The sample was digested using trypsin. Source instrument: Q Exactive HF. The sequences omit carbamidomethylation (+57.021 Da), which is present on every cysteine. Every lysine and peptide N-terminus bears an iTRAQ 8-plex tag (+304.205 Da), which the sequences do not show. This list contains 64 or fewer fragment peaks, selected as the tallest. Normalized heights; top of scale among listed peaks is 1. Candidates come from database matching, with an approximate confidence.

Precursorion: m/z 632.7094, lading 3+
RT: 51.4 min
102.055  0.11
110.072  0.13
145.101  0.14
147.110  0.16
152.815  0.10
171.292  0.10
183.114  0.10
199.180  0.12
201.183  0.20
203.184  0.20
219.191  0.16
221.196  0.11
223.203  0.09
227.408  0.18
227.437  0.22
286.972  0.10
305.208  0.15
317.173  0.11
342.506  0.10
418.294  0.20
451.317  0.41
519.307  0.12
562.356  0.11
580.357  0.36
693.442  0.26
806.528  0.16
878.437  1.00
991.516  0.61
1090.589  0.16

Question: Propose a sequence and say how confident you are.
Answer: LTEDDLVLLEK, 0.99

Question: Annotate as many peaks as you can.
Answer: Imm-E at 102.055; b1 at 418.294; y1 at 451.317; y2 at 580.357; y3 at 693.442; y4 at 806.528; b5 at 878.437; b6 at 991.516; b7 at 1090.589

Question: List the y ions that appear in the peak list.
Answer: y1, y2, y3 and y4.

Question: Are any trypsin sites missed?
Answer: It has none.